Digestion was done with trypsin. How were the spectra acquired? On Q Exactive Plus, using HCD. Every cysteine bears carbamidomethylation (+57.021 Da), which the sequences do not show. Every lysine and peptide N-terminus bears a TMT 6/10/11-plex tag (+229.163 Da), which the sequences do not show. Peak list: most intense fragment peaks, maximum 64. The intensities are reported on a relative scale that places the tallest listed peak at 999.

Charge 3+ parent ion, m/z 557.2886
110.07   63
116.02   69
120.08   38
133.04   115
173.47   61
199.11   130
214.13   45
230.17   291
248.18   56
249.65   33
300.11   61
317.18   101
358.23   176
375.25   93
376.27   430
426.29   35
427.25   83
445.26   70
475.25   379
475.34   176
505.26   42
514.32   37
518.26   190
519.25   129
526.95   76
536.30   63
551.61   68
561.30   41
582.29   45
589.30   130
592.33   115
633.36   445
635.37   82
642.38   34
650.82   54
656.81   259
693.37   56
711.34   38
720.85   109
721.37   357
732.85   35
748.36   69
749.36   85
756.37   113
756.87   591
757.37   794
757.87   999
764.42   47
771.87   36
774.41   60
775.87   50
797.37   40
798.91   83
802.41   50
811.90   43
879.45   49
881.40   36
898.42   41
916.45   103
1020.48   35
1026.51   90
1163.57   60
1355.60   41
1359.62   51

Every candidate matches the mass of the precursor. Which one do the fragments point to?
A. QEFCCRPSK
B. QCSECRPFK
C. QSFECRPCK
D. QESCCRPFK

QSFECRPCK, listed as C. The counts of b and y ions that match are 3 for A, 4 for B, 11 for C and 3 for D.

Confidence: 0.99
Annotation: 633.36 y3, 376.27 y1, 475.25 y5²⁺, 721.37 b4, 230.17 cleaved tag, 358.23 b1, 519.25 b6²⁺, 133.04 immonium C(cam), 592.33 b3, 317.18 y3²⁺, 427.25 b2-H2O, 445.26 b2, 551.61 prec-NH3³⁺, 536.30 y2, 693.37 a4, 120.08 immonium F, 881.40 b5, 1020.48 b6-NH3